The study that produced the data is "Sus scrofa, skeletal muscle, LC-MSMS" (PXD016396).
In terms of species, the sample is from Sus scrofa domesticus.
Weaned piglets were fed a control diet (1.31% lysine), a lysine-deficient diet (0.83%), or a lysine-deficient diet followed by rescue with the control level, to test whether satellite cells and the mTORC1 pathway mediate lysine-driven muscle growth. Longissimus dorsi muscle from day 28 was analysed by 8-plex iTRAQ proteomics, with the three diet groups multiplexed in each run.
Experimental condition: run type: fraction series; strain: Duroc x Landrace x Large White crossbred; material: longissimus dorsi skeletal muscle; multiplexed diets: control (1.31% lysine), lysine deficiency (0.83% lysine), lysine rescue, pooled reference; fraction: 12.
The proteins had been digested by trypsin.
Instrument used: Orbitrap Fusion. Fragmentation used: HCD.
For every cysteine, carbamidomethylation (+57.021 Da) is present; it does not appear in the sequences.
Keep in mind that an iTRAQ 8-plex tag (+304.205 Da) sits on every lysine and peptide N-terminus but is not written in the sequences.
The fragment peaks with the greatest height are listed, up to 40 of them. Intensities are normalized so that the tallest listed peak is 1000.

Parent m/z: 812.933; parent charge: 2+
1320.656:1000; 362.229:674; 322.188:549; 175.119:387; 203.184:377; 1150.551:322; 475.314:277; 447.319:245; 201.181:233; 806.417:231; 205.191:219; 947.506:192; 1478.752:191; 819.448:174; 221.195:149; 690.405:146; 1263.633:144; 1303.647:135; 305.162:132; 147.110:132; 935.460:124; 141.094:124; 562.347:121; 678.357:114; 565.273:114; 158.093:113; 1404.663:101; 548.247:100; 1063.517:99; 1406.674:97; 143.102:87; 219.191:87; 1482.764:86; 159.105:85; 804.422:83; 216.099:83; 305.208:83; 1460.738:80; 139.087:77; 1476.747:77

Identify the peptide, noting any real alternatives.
{"GLSQEQLNEFR": 0.99}

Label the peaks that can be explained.
y1-NH3 158.093
y1 175.119
SQ internal 216.099
y2-NH3 305.162
y2 322.188
b1 362.229
a2 447.319
b2 475.314
y4-NH3 548.247
b3 562.347
y4 565.273
y5 678.357
b4 690.405
prec-NH3^2+ 804.422
y6 806.417
b5 819.448
y7 935.460
b6 947.506
y8 1063.517
y9 1150.551
y10 1263.633

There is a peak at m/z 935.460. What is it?
For m/z 935.460, the assignment is y7: the last 7 residues (EQLNEFR), charge 1+.

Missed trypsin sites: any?
The peptide contains none.

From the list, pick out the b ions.
b1, b2, b3, b4, b5 and b6.